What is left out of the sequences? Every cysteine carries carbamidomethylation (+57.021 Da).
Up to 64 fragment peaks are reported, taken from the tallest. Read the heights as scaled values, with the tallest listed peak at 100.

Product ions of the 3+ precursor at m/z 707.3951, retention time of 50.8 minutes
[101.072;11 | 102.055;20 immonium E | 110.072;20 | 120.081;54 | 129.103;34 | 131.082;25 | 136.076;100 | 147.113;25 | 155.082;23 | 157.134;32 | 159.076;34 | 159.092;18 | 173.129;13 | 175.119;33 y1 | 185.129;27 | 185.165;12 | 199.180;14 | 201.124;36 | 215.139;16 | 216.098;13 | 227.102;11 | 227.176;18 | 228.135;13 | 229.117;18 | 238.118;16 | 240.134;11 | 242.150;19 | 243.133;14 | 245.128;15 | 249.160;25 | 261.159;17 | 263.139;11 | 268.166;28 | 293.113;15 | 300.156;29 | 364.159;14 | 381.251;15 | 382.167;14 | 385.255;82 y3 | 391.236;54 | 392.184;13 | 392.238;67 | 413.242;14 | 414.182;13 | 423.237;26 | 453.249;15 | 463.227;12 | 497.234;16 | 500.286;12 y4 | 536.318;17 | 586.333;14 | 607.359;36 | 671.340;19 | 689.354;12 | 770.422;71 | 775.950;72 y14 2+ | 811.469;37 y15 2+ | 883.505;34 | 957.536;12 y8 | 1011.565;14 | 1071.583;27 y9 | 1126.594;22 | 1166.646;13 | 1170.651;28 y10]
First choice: SGPGTVAPGLIVNSELKDPLR
Probability correct: 90%
Other contenders: nothing close
Modifications: none
Chemical formula: C93H158N26O30
Monoisotopic mass: 2119.1637 Da
Matched intensity: 20%
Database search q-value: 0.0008
Protein match: Protein transport protein SEC23 (SEC23, P15303)
Position in protein: 289-309
Taxon: Saccharomyces cerevisiae
Order taken from the database: S1-V6, P8-I11, S14-K17, P19-L20

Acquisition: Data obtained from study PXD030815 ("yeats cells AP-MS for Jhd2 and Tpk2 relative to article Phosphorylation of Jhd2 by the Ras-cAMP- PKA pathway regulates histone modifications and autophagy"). This one is from Saccharomyces cerevisiae. Experimental condition: material: affinity-purified protein complexes from cell lysate; medium: YPD rich medium; time: grown to OD600 1.0; extract: anti-FLAG or IgG bead affinity purification, on-bead trypsin digest. Proteins were subjected to digestion with trypsin. Tandem mass spectra were obtained on Q Exactive HF by means of HCD fragmentation.